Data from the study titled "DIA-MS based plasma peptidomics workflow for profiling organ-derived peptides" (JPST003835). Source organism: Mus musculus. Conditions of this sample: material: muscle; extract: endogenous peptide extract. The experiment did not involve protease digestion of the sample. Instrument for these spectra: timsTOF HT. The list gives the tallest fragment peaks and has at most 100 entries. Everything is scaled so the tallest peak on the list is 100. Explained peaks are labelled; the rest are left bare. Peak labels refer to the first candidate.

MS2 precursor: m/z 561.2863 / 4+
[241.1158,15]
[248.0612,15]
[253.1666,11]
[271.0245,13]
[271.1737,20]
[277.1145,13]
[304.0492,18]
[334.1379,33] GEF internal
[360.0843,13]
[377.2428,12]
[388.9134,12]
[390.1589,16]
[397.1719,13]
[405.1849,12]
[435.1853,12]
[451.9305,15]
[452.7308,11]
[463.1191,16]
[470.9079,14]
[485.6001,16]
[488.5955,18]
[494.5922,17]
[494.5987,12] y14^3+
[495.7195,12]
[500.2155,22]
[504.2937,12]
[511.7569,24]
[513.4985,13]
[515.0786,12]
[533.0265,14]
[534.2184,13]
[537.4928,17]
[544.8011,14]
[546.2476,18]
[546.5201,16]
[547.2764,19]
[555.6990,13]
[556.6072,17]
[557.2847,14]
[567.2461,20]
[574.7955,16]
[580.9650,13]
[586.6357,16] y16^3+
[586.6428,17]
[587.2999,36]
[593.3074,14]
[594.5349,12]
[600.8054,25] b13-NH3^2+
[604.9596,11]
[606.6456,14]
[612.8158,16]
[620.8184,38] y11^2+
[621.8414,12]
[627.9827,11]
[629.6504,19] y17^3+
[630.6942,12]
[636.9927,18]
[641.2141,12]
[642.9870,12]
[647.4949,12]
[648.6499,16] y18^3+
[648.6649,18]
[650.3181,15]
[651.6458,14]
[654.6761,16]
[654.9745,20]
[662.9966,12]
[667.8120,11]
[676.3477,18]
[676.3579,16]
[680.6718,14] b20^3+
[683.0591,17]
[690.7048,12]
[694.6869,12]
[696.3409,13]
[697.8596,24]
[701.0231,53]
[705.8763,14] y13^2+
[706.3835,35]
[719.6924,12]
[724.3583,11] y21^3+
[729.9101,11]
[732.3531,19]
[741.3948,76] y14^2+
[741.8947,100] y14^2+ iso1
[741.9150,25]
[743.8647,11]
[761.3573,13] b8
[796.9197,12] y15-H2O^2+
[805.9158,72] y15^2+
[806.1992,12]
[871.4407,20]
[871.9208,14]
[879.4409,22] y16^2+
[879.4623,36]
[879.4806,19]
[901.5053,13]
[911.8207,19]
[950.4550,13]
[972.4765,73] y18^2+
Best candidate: AAGVGEFEAGISKNGQTREHAL (confidence 0.90)
Calculated monoisotopic mass: 2241.1138 Da
Precursor mass error: +1.0 ppm
Observed mass: 2241.116 Da
Order taken from the database: A2-V4, G10-I11, S12-H20, A21-L22